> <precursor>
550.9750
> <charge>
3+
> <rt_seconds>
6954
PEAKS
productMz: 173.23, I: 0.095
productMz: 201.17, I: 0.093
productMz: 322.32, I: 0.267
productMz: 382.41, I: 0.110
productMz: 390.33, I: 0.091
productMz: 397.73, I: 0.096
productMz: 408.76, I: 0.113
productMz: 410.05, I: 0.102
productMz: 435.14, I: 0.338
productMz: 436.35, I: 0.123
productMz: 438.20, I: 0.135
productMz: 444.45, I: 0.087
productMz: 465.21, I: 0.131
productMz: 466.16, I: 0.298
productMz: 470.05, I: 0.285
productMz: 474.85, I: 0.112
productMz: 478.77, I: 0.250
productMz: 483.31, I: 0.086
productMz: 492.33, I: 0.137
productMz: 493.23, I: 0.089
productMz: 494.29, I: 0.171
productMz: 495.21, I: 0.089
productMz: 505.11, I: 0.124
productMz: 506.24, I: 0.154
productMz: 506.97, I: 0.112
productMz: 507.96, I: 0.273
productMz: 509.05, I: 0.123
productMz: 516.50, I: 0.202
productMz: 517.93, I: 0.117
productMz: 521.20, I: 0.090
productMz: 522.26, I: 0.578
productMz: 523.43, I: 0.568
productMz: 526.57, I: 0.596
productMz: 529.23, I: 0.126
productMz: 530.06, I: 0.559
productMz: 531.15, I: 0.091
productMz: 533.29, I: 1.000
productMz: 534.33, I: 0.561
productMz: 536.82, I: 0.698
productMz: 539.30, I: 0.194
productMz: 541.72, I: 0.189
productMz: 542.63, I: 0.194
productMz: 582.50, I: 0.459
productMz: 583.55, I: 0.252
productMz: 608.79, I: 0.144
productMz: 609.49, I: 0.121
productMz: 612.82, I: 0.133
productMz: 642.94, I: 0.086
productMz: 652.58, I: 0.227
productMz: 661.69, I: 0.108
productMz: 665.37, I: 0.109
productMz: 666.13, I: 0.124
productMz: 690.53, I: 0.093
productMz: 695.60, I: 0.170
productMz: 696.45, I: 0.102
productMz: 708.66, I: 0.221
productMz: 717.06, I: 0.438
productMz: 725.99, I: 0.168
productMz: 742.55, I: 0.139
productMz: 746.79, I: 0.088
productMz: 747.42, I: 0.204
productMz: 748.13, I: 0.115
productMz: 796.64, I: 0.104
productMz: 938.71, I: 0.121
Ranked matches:
* TVEPLDSLTLFLFR (prob. 0.99)
Mods: none
Calculated monoisotopic mass: 1649.9029 Da
Precursor error: +0.2 ppm
Bonds covered: 8 of 13
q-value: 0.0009
Protein's organism: Homo sapiens
Termini: one end was not made by the enzyme
Explained peaks:
- a2, 173.23
- b2, 201.17
- y2, 322.32
- y3, 435.14
- b10-18^2+, 526.57
- y4, 582.50
- y11^2+, 661.69
- y5, 695.60
- y12^2+, 725.99
- b7, 742.55
- y6, 796.64

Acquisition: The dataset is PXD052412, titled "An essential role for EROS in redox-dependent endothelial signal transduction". Sample from Homo sapiens. Sample details: strain: HUVEC; material: cells. Digest: trypsin. Mass spectrometer: LTQ Orbitrap Elite. Fragmentation method: CID. Expect fragment mass errors of up to 0.5 m/z.